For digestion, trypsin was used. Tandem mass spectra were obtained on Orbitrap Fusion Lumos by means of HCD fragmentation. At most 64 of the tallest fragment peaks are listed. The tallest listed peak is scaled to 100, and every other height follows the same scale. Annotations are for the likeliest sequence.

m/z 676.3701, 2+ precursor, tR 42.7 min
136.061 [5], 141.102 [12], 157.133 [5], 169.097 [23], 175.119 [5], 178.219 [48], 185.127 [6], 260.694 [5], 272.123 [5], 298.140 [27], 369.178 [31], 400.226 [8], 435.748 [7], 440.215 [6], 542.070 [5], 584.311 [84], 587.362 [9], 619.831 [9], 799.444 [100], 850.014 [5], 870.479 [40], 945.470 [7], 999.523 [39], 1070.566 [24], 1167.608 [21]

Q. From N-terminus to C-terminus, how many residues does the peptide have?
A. The peptide is 12 residues long.

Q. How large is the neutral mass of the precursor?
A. By the relation M = (m/z − 1.00728) × 2, M is 1350.726 Da.

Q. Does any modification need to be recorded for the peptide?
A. Modified: yes (a diglycine remnant of ubiquitin on K10).

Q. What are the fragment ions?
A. 141.102 -> internal AP-CO, 157.133 -> a2, 169.097 -> internal AP, 175.119 -> y1, 185.127 -> b2, 272.123 -> internal AEA, 298.140 -> internal PAE, 369.178 -> internal APAE, 400.226 -> y6²⁺, 435.748 -> y7²⁺, 584.311 -> y10²⁺, 587.362 -> y4, 619.831 -> y11²⁺, 799.444 -> y6, 870.479 -> y7, 999.523 -> y8, 1070.566 -> y9, 1167.608 -> y10

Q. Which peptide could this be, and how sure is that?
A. IAPAEAPDAK[GG]VR, 0.99

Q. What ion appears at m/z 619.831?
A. At m/z 619.831 the ion is y11²⁺, which denotes the last 11 residues (APAEAPDAKVR), charge 2+.